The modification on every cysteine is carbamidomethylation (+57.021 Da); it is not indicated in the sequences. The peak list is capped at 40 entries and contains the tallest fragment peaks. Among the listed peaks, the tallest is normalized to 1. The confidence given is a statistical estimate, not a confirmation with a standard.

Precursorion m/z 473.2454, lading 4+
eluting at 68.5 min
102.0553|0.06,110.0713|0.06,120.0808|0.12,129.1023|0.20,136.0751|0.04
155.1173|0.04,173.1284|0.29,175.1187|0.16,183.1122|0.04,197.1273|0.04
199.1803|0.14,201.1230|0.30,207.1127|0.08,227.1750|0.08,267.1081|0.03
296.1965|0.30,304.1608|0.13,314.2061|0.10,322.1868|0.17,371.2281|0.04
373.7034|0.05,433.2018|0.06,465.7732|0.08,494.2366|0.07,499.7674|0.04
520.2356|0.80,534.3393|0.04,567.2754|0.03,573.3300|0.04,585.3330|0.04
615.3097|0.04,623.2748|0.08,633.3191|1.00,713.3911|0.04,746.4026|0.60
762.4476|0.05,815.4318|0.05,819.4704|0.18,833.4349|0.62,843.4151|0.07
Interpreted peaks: 175.1187 y1 | 322.1868 y2 | 494.2366 y4 | 623.2748 y5 | 371.2281 b3 | 499.7674 b9^2+ | 102.0553 E immonium | 120.0808 F immonium
Sequence: KLEPASKEDVGLEGDFR, probability 90%
Modified residues: none
Formula: C82H132N22O29
Calculated mass: 1888.9531 Da
Bonds covered: 6 of 16
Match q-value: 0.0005
Source protein: Tyrosine-protein kinase Fgr (Fgr, P14234)
Protein's organism: Mus musculus
Measured neutral mass: 1888.952 Da
Order not fixed by the main ion series: K1-E3, P4-D9, V10-L12, G14-D15
Probably co-isolated: LSILSEER, 2+, precursor 473.76. Ions: 201.1230 b2 | 304.1608 y2 | 314.2061 b3 | 433.2018 y3 | 520.2356 y4 | 633.3191 y5 | 746.4026 y6 | 833.4349 y7

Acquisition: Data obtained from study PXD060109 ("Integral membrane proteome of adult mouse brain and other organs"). Sample: Mus musculus. Sample details: genotype: wild type; material: lung; extract: integral membrane fraction (carbonate-extracted); time: adult. Cleavage enzyme: trypsin.